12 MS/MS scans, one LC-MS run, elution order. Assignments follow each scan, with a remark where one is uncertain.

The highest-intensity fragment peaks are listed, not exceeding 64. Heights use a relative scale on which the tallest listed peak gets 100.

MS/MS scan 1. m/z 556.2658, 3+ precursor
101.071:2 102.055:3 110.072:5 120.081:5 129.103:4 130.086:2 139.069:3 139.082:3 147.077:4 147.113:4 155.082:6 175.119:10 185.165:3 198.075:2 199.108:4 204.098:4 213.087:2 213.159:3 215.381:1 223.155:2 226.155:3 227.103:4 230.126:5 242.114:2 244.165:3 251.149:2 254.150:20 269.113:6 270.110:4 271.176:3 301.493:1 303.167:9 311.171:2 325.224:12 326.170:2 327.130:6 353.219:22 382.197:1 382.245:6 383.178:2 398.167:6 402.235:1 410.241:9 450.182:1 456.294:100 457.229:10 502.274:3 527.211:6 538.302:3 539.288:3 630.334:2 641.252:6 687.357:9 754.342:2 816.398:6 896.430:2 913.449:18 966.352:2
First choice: (+26.02)-NEGAENIPEGQAQQR (confidence 0.90)
Identified fragments: 101.07 immonium Q; 102.06 immonium E; 175.12 y1; 242.11 a2; 270.11 b2; 327.13 b3; 398.17 b4; 457.23 y8++; 502.27 y4; 527.21 b5; 630.33 y5; 641.25 b6; 687.36 y6; 754.34 b7; 816.40 y7; 896.43 y8-NH3; 913.45 y8

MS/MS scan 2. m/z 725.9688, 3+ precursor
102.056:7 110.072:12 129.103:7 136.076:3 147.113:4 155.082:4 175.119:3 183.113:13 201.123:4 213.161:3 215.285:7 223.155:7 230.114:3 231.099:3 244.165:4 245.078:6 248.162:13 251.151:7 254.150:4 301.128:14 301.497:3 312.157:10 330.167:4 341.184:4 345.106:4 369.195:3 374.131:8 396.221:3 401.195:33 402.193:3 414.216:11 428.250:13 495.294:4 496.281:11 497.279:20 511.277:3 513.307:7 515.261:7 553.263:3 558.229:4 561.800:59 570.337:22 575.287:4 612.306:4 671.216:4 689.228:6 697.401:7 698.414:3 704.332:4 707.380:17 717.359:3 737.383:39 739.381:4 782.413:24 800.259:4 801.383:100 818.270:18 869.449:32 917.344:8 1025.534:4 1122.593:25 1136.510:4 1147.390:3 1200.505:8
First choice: EADEDEEVDDNIPEM(+15.99)PSPK selected as M+1 (confidence 0.95)
Identified fragments: 102.06 a1; 129.10 y1-H2O; 147.11 y1; 244.17 y2; 345.11 internal DDN; 369.20 y7-CH4SO++; 401.20 y7++; 428.25 y4; 575.29 y5; 671.22 b6-H2O; 689.23 b6; 704.33 y6; 737.38 y7-CH4SO; 800.26 b7-H2O; 801.38 y7; 818.27 b7; 917.34 b8; 1147.39 b10

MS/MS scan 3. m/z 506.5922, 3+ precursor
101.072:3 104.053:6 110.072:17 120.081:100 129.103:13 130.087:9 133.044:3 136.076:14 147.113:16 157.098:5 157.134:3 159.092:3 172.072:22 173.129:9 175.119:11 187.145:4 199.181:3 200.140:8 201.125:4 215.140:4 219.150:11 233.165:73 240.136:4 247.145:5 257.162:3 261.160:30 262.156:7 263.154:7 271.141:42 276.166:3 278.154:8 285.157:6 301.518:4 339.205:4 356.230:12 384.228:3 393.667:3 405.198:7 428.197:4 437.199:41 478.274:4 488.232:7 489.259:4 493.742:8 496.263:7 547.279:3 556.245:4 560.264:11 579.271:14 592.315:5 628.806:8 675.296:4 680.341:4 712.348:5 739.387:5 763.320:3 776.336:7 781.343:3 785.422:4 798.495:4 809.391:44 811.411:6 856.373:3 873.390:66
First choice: LFVGNLPTDHM(+15.99)TR selected as M+1 (confidence 0.99)
Identified fragments: 104.05 immonium M; 110.07 immonium H; 120.08 immonium F; 129.10 internal VG-CO; 157.10 internal VG; 172.07 internal GN; 175.12 y1; 219.15 internal FV-CO; 233.17 a2; 247.15 internal FV; 261.16 b2; 271.14 internal VGN; 276.17 y2; 285.16 internal GNL; 405.20 y3-H2O; 428.20 y7-H2O++; 437.20 y7++; 493.74 y8++; 496.26 y4-CH4SO; 560.26 y4; 579.27 y10++; 628.81 y11++; 675.30 y5; 776.34 y6; 809.39 y7-CH4SO; 856.37 y7-NH3; 873.39 y7

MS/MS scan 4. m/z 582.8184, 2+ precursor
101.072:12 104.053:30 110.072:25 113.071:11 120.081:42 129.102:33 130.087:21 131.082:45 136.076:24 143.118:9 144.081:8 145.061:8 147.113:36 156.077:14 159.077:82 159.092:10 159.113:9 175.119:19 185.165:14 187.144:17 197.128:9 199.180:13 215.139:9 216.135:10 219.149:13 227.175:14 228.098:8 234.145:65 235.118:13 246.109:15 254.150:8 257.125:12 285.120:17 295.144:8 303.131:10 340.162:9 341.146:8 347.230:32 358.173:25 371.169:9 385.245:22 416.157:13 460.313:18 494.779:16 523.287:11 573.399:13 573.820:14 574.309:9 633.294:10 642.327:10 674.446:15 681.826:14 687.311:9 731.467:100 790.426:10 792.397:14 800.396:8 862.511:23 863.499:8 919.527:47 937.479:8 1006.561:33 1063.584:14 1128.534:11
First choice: TGSGMGTLLISK (confidence 0.50); or TGSGMGTLLLSK (confidence 0.50)
The I/L forms fit the peaks equally well.
Identified fragments (first sequence): 104.05 immonium M; 129.10 y1-H2O; 130.09 y1-NH3; 131.08 a2; 145.06 internal GS; 147.11 y1; 159.08 b2; 187.14 internal TL-CO; 197.13 internal TL-H2O; 199.18 internal LL-CO; 215.14 internal TL; 216.14 y2-H2O; 227.18 internal LL; 228.10 b3-H2O; 234.15 y2; 246.11 b3; 285.12 b4-H2O; 303.13 b4; 347.23 y3; 385.25 internal GTLL; 416.16 b5-H2O; 460.31 y4; 494.78 y10-H2O++; 523.29 y11-H2O++; 573.40 y5; 573.82 prec-H2O++; 574.31 prec-NH3++; 674.45 y6; 687.31 b8-H2O; 731.47 y7; 800.40 b9-H2O; 862.51 y8; 919.53 y9; 1006.56 y10; 1063.58 y11

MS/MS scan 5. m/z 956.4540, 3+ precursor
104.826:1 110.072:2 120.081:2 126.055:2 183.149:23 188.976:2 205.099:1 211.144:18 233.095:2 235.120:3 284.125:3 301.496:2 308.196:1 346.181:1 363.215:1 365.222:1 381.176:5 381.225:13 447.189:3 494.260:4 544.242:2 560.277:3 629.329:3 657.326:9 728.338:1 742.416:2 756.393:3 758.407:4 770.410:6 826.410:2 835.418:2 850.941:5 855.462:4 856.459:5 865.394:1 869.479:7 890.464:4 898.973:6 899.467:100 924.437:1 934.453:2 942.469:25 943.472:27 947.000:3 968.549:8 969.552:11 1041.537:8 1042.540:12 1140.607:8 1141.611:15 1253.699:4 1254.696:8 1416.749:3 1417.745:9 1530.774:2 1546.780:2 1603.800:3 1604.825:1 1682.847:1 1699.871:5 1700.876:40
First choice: TMLVTHM(+15.99)QDLQEVTQDLHYENFR selected as M+3 (confidence 0.60)
Identified fragments: 110.07 immonium H; 120.08 immonium F; 205.10 a2; 233.10 b2; 346.18 b3; 728.34 y5; 865.39 y6

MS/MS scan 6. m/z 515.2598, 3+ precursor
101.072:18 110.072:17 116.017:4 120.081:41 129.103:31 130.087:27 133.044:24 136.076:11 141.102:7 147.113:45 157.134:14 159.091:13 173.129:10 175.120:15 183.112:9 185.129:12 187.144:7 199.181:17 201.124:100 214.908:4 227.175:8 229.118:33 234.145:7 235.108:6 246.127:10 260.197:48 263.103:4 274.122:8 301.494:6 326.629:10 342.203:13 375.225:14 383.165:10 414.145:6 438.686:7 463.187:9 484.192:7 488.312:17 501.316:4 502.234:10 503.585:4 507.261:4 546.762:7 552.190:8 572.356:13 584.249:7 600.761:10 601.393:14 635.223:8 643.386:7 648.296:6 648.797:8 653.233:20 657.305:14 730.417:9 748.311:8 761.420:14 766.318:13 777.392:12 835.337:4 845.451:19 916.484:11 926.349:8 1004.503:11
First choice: QN(+0.98)GMHTLC(+57.02)LLDIK (confidence 0.90)
Identified fragments: 101.07 a1; 110.07 immonium H; 129.10 y1-H2O; 130.09 y1-NH3; 133.04 immonium C(cam); 147.11 y1; 260.20 y2; 326.63 b6-H2O++; 342.20 internal LLD; 375.23 y3; 414.15 b4-H2O; 463.19 b8-H2O++; 488.31 y4; 502.23 internal C(+57.02)LLD; 552.19 b5-NH3; 601.39 y5; 653.23 b6-NH3; 761.42 y6; 766.32 b7-NH3; 926.35 b8-NH3

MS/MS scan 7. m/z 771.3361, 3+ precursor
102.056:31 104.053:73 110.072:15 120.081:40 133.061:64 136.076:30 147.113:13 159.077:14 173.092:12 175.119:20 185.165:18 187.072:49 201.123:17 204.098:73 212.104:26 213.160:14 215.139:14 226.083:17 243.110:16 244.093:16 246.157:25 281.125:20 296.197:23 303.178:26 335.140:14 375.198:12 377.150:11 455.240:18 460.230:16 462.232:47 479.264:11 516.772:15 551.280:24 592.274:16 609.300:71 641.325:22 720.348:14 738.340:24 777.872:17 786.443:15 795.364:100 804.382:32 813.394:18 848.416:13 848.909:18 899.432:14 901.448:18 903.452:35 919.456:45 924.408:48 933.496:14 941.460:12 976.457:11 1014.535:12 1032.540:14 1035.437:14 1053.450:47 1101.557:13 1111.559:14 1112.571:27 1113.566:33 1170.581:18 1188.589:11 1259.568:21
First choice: AFVHWYVGE(-18.01)GMEEGEFSEAR (confidence 0.85)
Identified fragments: 102.06 immonium E; 104.05 immonium M; 110.07 immonium H; 120.08 immonium F; 136.08 immonium Y; 159.08 internal EG-CO; 175.12 y1; 187.07 internal EG; 226.08 internal GE(-18.01)G; 246.16 y2; 375.20 y3; 455.24 b4; 462.23 y4; 592.27 y5-NH3; 609.30 y5; 641.33 b5; 738.34 y6; 795.36 y7; 804.38 b6; 903.45 b7; 924.41 y8; 1035.44 y9-H2O; 1053.45 y9; 1259.57 b11

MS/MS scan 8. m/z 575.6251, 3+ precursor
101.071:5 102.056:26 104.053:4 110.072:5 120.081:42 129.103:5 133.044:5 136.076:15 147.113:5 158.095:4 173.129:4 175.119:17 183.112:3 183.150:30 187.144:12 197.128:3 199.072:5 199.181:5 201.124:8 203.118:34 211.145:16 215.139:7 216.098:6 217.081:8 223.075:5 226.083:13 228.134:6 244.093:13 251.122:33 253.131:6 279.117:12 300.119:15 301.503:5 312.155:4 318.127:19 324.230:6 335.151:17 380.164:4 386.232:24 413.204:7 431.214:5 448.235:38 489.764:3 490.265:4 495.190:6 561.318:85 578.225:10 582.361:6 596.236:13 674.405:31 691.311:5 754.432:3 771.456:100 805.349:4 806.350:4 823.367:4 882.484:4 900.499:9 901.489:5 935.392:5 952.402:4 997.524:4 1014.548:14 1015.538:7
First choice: FMTDTINEPILLC(+57.02)R selected as M+2 (confidence 0.99)
Identified fragments: 102.06 immonium E; 104.05 immonium M; 120.08 immonium F; 133.04 immonium C(cam); 158.10 y1-NH3; 175.12 y1; 183.15 internal PI-CO; 187.14 internal TI-CO; 197.13 internal TI-H2O; 199.07 internal TD-H2O; 211.15 internal PI; 215.14 internal TI; 216.10 internal NE-CO; 217.08 internal TD; 226.08 internal NE-H2O; 228.13 internal IN; 244.09 internal NE; 251.12 a2; 279.12 b2; 318.13 y2-NH3; 324.23 internal PIL; 335.15 y2; 380.16 b3; 386.23 y6++; 431.21 internal TDTI; 448.24 y3; 495.19 b4; 561.32 y4; 578.23 b5-H2O; 596.24 b5; 674.41 y5; 691.31 b6-H2O; 754.43 y6-NH3; 771.46 y6; 805.35 b7-H2O; 806.35 b7-H2O isotope; 823.37 b7; 882.48 y7-H2O; 900.50 y7; 952.40 b8; 997.52 y8-NH3; 1014.55 y8

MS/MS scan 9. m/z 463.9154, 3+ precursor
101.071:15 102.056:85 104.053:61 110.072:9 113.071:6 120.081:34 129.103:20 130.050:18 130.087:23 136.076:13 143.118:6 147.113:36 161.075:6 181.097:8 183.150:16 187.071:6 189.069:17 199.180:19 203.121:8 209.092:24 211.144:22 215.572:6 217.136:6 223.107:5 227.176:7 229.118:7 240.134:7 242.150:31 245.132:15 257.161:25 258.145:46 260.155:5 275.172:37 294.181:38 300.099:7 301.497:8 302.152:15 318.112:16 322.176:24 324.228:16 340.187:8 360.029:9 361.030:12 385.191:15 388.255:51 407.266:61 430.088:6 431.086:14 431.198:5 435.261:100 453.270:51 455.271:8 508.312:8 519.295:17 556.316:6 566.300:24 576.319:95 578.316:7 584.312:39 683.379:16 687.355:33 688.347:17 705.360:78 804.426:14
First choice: EPILMVEGMLQK selected as M+2 (confidence 0.98)
Identified fragments: 101.07 immonium Q; 102.06 a1; 104.05 immonium M; 129.10 y1-H2O; 130.09 y1-NH3; 147.11 y1; 161.08 internal GM-CO; 183.15 internal PI-CO; 187.07 internal EG; 189.07 internal GM; 199.18 internal IL-CO; 209.09 b2-H2O; 211.14 internal PI; 217.14 internal LM-CO; 227.18 internal IL; 229.12 internal VE; 242.15 internal LQ; 245.13 internal LM; 257.16 y2-H2O; 258.15 y2-NH3; 260.16 y4++; 275.17 y2; 300.10 internal EGM-H2O; 302.15 internal GML; 318.11 internal EGM; 322.18 b3-H2O; 324.23 internal PIL; 340.19 b3; 388.26 y3; 431.20 internal EGML; 435.26 b4-H2O; 453.27 b4; 455.27 internal PILM; 519.30 y4; 556.32 a5; 566.30 b5-H2O; 576.32 y5; 584.31 b5; 683.38 b6; 687.36 y6-H2O; 705.36 y6; 804.43 y7

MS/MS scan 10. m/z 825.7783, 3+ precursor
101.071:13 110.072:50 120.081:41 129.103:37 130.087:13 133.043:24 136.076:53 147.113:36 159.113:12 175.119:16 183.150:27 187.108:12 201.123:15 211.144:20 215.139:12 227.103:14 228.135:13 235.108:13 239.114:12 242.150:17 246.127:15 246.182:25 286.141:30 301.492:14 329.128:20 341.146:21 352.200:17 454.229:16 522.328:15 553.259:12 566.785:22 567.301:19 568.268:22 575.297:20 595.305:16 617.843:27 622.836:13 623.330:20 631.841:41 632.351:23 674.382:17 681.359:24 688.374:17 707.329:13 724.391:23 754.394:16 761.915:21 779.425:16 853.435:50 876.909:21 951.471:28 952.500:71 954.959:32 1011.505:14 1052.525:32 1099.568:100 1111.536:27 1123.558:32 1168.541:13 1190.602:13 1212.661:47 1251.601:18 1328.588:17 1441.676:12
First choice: LTHTDLKPENILFVESDYIVK selected as M+1 (confidence 0.99)
Identified fragments: 110.07 immonium H; 120.08 immonium F; 129.10 y1-H2O; 130.09 y1-NH3; 136.08 immonium Y; 147.11 y1; 215.14 b2; 227.10 internal PE; 228.14 internal NI; 239.11 internal TH; 246.18 y2; 341.15 internal PEN; 352.20 b3; 454.23 internal PENI; 522.33 y4; 566.79 b10-NH3++; 568.27 b5; 575.30 b10++; 622.84 b11-H2O++; 623.33 b11-NH3++; 631.84 b11++; 681.36 b6; 688.37 b12++; 724.39 y6; 761.92 b13++; 853.44 y7; 952.50 y8; 1099.57 y9; 1212.66 y10

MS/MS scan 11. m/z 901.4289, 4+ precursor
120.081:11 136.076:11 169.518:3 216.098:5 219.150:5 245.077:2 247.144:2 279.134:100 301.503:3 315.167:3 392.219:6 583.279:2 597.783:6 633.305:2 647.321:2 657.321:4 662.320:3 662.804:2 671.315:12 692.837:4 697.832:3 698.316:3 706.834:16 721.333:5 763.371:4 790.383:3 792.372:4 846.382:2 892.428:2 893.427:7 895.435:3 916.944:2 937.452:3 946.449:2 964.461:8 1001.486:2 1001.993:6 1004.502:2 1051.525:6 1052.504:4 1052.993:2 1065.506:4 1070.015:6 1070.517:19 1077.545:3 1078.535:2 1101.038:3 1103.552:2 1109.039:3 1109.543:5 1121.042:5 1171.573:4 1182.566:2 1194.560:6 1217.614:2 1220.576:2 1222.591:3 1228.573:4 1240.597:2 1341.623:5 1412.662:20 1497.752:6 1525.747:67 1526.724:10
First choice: TNVANFPGHSGPITSIAFSEN(+0.98)GYYLATAADDSSVK (confidence 0.70); or TNVAN(+0.98)FPGHSGPITSIAFSENGYYLATAADDSSVK (confidence 0.10)
The doubt is over which residue is modified.
Identified fragments (first sequence): 120.08 immonium F; 136.08 immonium Y; 216.10 b2; 315.17 b3; 647.32 b6; 721.33 y7; 792.37 y8; 893.43 y9; 946.45 y10-H2O; 964.46 y10; 1052.99 y20-H2O++; 1077.55 y11; 1222.59 y12-H2O; 1240.60 y12

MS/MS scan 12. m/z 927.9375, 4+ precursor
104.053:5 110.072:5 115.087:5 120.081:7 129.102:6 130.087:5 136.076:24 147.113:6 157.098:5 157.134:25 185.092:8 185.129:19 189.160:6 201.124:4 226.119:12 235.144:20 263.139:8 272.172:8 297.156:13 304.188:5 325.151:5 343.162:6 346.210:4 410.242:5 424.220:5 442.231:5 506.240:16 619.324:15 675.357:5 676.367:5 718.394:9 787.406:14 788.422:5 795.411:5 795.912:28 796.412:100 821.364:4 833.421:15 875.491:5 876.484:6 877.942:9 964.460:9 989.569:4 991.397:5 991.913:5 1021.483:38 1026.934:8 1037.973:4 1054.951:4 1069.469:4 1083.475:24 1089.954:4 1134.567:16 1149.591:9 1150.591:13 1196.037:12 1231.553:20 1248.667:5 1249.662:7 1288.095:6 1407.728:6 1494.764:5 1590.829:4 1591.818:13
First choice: AIVDC(+57.02)GFEH(+57.02)PSEVQHEC(+57.02)IPQAILGMDVLC(+57.02)QAK (confidence 0.15); or AIVDC(+57.02)GFEHPSEVQH(+57.02)EC(+57.02)IPQAILGMDVLC(+57.02)QAK (confidence 0.10)
The doubt is over which residue is modified.
Identified fragments (first sequence): 104.05 immonium M; 110.07 immonium H; 120.08 immonium F; 129.10 y1-H2O; 130.09 y1-NH3; 147.11 y1; 157.13 a2; 185.13 b2; 201.12 y2-NH3; 297.16 internal PQA; 346.21 y3; 410.24 internal IPQA; 506.24 y4; 619.32 y5; 718.39 y6; 821.36 b21+++; 833.42 y7; 964.46 y8; 1021.48 y9; 1026.93 b17++; 1083.48 b18++; 1134.57 y10; 1196.04 b20++; 1231.55 b21++; 1288.10 b22++

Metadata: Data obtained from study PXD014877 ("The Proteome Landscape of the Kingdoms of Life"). Proteins were subjected to digestion with trypsin. Recorded with HCD fragmentation (instrument: Q Exactive).